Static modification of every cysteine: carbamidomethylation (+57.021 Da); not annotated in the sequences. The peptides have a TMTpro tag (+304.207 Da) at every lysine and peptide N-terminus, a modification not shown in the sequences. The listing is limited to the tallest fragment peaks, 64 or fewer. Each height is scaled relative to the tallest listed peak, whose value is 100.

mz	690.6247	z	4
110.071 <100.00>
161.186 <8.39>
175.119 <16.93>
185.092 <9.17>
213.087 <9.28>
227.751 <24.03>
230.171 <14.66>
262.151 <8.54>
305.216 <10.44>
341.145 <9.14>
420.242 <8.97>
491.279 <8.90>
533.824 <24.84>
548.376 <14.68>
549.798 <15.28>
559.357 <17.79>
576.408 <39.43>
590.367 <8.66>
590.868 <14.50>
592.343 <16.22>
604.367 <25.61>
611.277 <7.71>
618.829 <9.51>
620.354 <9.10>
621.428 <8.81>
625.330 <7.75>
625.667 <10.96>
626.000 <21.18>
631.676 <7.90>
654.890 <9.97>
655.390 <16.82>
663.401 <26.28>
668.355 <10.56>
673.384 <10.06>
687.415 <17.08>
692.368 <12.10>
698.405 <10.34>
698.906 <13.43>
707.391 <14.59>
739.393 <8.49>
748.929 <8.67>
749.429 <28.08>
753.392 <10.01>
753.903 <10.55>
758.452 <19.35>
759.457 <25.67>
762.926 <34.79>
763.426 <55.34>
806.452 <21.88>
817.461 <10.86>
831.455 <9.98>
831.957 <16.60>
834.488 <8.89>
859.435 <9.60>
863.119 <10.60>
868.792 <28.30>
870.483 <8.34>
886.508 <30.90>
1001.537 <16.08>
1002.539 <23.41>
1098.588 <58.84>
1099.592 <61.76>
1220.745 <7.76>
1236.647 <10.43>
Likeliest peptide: EAEKLESEHPDQAQAILSR (secure, 99%)
Molecular formula: C106[13C]14H197N29[15N]4O40 | Calculated mass: 2758.4747 Da | Precursor mass error: -1.8 ppm | Matched intensity: 53% | Backbone bonds with an ion: 13 of 18 | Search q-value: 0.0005
Assignments:
110.071,imm. H
1099.592,y10 iso1
1098.588,y10
763.426,b8++ iso1
762.926,b8++
886.508,y8
533.824,b4++
626.000,b11+++ iso2
758.452,y7
559.357,y5
687.415,y6
175.119,y1
831.957,b9++ iso1
1001.537,y9
549.798,y10++
698.906,b7++ iso1
625.667,b11+++ iso1
305.216,tag ion
698.405,b7++
831.455,b9++
654.890,b6++
341.145,int. PDQ
590.367,b5++
262.151,y2
625.330,b11+++
611.277,int. PDQAQA

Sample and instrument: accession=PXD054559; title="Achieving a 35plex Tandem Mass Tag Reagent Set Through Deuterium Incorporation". The biological material was derived from Homo sapiens. The sample: material: cells. Peptides were produced with trypsin as the protease. Which fragmentation method? HCD.